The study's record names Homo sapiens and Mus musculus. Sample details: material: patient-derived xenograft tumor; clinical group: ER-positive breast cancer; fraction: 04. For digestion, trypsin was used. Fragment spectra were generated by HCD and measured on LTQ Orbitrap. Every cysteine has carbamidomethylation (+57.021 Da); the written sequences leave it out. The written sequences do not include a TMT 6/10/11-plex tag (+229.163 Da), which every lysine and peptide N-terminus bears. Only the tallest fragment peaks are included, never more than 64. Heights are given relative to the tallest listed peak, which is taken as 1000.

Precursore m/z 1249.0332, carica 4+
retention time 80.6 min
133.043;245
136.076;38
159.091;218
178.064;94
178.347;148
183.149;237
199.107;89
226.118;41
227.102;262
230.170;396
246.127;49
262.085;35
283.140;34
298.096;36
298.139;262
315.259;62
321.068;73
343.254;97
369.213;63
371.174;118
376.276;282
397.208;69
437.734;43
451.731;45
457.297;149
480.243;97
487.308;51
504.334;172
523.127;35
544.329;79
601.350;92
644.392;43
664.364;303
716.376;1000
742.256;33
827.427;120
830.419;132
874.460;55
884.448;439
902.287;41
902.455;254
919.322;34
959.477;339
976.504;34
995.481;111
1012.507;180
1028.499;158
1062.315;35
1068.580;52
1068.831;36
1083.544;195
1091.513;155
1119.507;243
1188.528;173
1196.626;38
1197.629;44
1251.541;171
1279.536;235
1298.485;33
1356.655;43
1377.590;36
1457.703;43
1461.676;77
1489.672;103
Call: LNSGDWGCCPIPEAVCCSDNQHCCPQGFTCLAQGYCQK
Conf.: 0.99
Calculated monoisotopic mass: 4992.1139 Da | Matched intensity: 81% | Bonds covered: 20 of 37 | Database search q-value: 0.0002 | Protein: Progranulin (Grn, P28798) | Protein positions: 379-416 | Organism: Mus musculus | Neutral mass: 4992.104 Da
Peak assignments: 133.043 = imm C(cam), 136.076 = imm Y, 159.091 = imm W, 199.107 = PE-CO internal, 226.118 = PQ internal, 227.102 = PE internal, 230.170 = whole tag, 262.085 = TC internal, 283.140 = PQG internal, 298.096 = HC internal, 298.139 = PEA internal, 315.259 = a1, 321.068 = CC internal, 343.254 = b1, 371.174 = CPI internal, 376.276 = y1, 397.208 = PEAV internal, 457.297 = b2, 487.308 = y2-NH3, 504.334 = y2, 523.127 = CCSD internal, 544.329 = b3, 601.350 = b4, 664.364 = y3, 716.376 = b5, 827.427 = y4, 874.460 = a6, 884.448 = y5, 902.455 = b6, 959.477 = b7, 995.481 = y6-NH3, 1012.507 = y6, 1083.544 = y7, 1091.513 = a8, 1119.507 = b8, 1196.626 = y8, 1197.629 = y8 M+1, 1251.541 = a9, 1279.536 = b9, 1356.655 = y9, 1457.703 = y10, 1461.676 = a11, 1489.672 = b11